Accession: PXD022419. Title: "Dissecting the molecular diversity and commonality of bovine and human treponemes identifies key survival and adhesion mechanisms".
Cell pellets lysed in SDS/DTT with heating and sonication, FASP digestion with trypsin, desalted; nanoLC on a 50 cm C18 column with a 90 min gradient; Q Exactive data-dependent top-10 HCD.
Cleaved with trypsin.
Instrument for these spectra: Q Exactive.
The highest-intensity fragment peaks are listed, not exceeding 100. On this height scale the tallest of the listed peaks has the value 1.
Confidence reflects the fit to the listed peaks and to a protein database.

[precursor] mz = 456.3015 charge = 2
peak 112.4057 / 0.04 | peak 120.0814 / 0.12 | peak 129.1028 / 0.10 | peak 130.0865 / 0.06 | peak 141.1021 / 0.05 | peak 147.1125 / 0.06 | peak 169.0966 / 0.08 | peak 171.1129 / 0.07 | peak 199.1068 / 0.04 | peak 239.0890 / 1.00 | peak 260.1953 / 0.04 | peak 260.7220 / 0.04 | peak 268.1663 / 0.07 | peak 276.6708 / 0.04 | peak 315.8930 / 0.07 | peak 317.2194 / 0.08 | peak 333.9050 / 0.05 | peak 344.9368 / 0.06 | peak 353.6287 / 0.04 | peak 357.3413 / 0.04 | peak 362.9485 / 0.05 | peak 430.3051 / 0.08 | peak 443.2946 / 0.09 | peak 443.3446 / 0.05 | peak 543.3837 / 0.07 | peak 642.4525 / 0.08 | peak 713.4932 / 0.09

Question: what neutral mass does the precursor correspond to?
Applying (m/z − 1.00728) × 2 yields 910.588 Da.

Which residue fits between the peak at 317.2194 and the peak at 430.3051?
Gap 113.0857: leucine or isoleucine (L/I), residue mass 113.0841.

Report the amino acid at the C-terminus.
The residue is lysine (K).

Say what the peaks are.
* 147.11 = y1+ +K
* 260.20 = y2+ +L
* 317.22 = y3+ +G
* 430.31 = y4+ +I
* 543.38 = y5+ +I
* 642.45 = y6+ +V
* 713.49 = y7+ +A
* 199.11 = b2+ +TP
* 129.10 = y1-H2O+
* 130.09 = y1-NH3+
* 171.11 = a2+
* 268.17 = int. PAV

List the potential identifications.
{"TPAVIIGLK": 0.99}

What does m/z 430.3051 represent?
What appears at m/z 430.3051 is y4+, namely the last 4 residues (IGLK), charge 1+.